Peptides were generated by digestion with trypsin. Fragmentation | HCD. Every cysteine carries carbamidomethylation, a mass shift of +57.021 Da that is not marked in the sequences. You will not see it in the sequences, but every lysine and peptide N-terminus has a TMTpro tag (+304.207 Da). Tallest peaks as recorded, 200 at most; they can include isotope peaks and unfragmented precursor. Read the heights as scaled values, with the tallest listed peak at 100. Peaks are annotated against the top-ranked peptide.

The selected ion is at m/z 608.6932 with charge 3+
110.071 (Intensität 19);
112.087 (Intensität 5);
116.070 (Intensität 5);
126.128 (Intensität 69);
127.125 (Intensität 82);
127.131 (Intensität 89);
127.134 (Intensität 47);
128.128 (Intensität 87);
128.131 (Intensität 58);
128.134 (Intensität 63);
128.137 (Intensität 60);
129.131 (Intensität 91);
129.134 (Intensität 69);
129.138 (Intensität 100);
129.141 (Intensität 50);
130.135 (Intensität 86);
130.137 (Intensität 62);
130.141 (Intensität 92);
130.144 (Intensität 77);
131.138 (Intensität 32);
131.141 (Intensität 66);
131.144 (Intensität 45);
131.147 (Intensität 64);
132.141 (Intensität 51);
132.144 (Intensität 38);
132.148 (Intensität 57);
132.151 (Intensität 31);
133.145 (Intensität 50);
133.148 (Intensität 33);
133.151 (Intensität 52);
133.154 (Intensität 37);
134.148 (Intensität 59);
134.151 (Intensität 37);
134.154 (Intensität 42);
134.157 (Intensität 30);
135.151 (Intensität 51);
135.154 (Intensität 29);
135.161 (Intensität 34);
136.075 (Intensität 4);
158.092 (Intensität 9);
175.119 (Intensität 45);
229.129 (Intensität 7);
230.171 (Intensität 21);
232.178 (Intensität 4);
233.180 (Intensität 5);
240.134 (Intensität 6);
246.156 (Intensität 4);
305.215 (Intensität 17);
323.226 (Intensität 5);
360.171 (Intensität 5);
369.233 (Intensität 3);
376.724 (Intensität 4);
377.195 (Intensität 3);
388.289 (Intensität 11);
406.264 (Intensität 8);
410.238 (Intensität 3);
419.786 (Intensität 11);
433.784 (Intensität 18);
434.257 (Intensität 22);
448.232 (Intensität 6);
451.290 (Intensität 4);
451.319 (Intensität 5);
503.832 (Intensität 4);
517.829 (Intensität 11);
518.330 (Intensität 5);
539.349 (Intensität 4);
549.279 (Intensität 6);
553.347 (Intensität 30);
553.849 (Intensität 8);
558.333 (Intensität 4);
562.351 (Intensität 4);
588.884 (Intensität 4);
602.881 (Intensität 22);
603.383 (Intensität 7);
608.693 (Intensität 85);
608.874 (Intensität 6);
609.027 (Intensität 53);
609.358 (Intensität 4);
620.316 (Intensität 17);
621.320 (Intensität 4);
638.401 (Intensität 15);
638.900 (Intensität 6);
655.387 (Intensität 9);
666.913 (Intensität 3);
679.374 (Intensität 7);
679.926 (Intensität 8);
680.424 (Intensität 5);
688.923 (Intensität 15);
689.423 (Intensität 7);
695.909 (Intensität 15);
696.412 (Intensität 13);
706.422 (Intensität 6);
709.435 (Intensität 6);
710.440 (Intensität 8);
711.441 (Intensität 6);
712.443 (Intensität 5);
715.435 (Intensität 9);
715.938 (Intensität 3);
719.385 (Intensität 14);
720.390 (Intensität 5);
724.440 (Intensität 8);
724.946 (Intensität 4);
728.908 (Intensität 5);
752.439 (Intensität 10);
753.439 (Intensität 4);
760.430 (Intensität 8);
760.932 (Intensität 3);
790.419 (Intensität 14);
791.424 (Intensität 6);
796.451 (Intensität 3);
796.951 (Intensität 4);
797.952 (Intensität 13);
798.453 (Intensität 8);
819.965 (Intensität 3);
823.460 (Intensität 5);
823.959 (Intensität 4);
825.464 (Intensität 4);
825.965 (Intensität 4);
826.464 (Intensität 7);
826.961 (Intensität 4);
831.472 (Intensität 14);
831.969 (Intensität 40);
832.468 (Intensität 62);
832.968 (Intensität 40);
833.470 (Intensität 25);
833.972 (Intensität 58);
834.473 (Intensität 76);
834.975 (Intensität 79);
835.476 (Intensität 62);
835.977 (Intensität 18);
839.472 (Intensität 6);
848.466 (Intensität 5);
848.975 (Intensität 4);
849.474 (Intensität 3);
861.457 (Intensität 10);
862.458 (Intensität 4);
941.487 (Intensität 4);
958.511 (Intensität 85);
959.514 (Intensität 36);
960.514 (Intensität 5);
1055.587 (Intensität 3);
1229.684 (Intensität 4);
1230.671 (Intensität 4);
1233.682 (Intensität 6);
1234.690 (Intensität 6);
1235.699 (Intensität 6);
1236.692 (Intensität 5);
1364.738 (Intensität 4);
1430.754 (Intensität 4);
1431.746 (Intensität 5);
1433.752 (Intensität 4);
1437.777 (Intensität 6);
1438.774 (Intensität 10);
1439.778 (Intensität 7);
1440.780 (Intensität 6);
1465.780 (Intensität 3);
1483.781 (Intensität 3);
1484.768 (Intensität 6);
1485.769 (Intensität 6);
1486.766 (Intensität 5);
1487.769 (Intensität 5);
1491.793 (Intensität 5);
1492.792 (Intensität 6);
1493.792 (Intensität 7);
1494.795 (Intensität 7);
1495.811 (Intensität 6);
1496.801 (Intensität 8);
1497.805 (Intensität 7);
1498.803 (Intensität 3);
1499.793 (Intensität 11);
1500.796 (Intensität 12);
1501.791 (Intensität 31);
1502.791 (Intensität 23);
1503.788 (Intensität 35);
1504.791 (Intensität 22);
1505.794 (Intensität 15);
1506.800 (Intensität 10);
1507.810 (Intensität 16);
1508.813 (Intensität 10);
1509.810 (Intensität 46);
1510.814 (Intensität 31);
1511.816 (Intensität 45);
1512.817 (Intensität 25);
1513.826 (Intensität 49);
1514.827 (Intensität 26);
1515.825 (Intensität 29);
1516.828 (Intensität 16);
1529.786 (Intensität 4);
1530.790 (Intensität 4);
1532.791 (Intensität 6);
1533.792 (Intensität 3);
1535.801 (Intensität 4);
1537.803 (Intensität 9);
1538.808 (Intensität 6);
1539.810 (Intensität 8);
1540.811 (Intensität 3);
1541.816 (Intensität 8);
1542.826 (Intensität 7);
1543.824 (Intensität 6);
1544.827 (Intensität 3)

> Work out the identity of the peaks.
129.138  reporter ion
130.141  reporter ion
129.131  reporter ion
127.131  reporter ion
128.128  reporter ion
130.135  reporter ion
958.511  y(10)
608.693  p(3+)
127.125  reporter ion
130.144  reporter ion
129.134  reporter ion
126.128  reporter ion
131.141  reporter ion
131.147  reporter ion
128.134  reporter ion
130.137  reporter ion
128.137  reporter ion
134.148  reporter ion
128.131  reporter ion
132.148  reporter ion
609.027  p(3+) iso1
133.151  reporter ion
135.151  reporter ion
132.141  reporter ion
133.145  reporter ion
129.141  reporter ion
127.134  reporter ion
131.144  reporter ion
175.119  y(1)
134.154  reporter ion
132.144  reporter ion
134.151  reporter ion
133.154  reporter ion
959.514  y(10) iso1
135.161  reporter ion
133.148  reporter ion
131.138  reporter ion
132.151  reporter ion
134.157  reporter ion
553.347  b(5)(2+)
135.154  reporter ion
602.881  b(6)(2+)
434.257  b(1)
433.784  b(2)(2+)
305.215  whole tag
620.316  y(6)
695.909  y(11)(2+)
688.923  b(8)(2+)
638.401  b(7)(2+)
719.385  y(7)
790.419  y(8)
696.412  y(11)(2+) iso1
517.829  b(4)(2+)
861.457  y(9)
158.092  y(1)-NH3
715.435  b(9)-H2O(2+)
553.849  b(5)(2+) iso1
406.264  a(1)
724.440  b(9)(2+)
229.129  y(2)-NH3
603.383  b(6)(2+) iso1
689.423  b(8)(2+) iso1
549.279  y(5)
448.232  y(4)
240.134  internal-PAA
791.424  y(8) iso1
638.900  b(7)(2+) iso1
720.390  y(7) iso1
518.330  b(4)(2+) iso1
112.087  imm R-NH3
960.514  y(10) iso2
360.171  y(3)-NH3
862.458  y(9) iso1
724.946  b(9)(2+) iso1
246.156  y(2)
941.487  y(10)-NH3
609.358  p(3+) iso2
621.320  y(6) iso1
715.938  b(9)-H2O(2+) iso1
377.195  y(3)
410.238  internal-PAAVA

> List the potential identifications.
EKPAAVATAMAR
Posterior probability: 99%

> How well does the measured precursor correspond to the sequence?
The m/z calculates to 608.6934, so the error is -0.4 ppm.

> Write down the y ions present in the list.
y1, y2, y3, y4, y5, y6, y7, y8, y9, y10 and y11.